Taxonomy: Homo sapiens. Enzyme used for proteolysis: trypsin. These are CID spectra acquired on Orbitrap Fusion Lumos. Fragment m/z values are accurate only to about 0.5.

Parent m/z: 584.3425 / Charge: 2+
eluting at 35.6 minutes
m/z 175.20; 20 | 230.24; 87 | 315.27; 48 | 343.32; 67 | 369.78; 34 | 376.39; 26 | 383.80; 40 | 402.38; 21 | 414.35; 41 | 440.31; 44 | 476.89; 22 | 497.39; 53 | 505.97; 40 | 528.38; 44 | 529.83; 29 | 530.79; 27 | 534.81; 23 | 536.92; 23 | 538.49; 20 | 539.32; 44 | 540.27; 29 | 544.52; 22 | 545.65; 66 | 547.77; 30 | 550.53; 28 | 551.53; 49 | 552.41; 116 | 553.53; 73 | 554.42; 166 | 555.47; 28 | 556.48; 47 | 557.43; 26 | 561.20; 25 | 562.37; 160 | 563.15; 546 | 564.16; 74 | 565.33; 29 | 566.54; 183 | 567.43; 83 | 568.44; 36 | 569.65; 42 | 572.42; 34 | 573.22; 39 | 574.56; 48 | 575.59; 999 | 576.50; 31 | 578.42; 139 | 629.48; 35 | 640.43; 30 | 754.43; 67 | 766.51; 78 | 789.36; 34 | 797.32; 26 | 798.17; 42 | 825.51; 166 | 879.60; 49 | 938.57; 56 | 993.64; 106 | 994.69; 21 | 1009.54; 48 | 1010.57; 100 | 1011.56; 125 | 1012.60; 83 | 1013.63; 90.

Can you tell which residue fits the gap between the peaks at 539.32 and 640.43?
The difference is 101.11, which corresponds to threonine (T), residue mass 101.05.

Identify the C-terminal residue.
Residue: arginine (R).

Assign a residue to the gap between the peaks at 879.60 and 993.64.
Taking the difference yields 114.04, in agreement with asparagine (N), residue mass 114.04.

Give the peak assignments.
precursor-H2O++ = 575.59, y7 = 825.51, b7 = 993.64, b5 = 766.51, b1 = 343.32, y6 = 754.43, b6 = 879.60, a1 = 315.27, b3 = 528.38, y4 = 539.32, b2 = 414.35, b4 = 629.48, y5 = 640.43, y3 = 402.38, b7 M+1 = 994.69, y1 = 175.20

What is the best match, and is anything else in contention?
[+229.1629]-IANTHLNR 99%

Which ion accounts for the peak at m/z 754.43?
Ion y6 is the peak at m/z 754.43: the last 6 residues (NTHLNR), charge 1+.

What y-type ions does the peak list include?
y1, y3, y4, y5, y6 and y7.

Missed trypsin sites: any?
None.

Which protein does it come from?
Kinesin-like protein KIF23 (KIF23, Q02241), residues 289 to 296.